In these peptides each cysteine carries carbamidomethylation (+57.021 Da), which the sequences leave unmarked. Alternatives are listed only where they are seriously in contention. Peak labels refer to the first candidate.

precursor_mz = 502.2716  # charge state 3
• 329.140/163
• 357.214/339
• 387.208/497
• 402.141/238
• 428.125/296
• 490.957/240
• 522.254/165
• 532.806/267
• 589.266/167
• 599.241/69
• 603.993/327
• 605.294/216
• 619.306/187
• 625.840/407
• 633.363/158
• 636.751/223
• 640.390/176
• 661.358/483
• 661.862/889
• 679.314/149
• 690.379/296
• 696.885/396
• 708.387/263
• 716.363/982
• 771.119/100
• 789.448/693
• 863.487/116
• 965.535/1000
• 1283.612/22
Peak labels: 522.254 = y4+, 619.306 = y5+, 716.363 = y6+, 633.363 = b5+, 690.379 = b6+, 789.448 = b7+, 965.535 = b9-H2O+
Best candidate: LKVYEGVPPPYDK [strong, 90%]
Modified residues: none; Molecular formula: C72H109N15O20; Theoretical neutral mass: 1503.7973 Da; Mass error: -2.9 ppm; Explained intensity: 37%; Cleavages seen: 5 of 12; Neutral mass: 1503.793 Da; Order taken from the database: L1-E5, P10-K13

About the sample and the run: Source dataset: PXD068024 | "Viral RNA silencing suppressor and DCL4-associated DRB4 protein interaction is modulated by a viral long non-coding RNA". Taxonomy: Nicotiana benthamiana. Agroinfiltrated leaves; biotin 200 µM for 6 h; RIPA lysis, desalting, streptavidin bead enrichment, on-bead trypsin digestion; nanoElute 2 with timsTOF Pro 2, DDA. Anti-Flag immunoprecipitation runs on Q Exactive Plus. Experimental condition: material: leaf; treatment: TurboID-EYFP-p14 (bait); extract: streptavidin enrichment of biotinylated proteins; dose: 200 µM biotin; time: 40 h post-infiltration plus 6 h biotin; method: timsTOF Pro 2, DDA. Digestion protease: trypsin.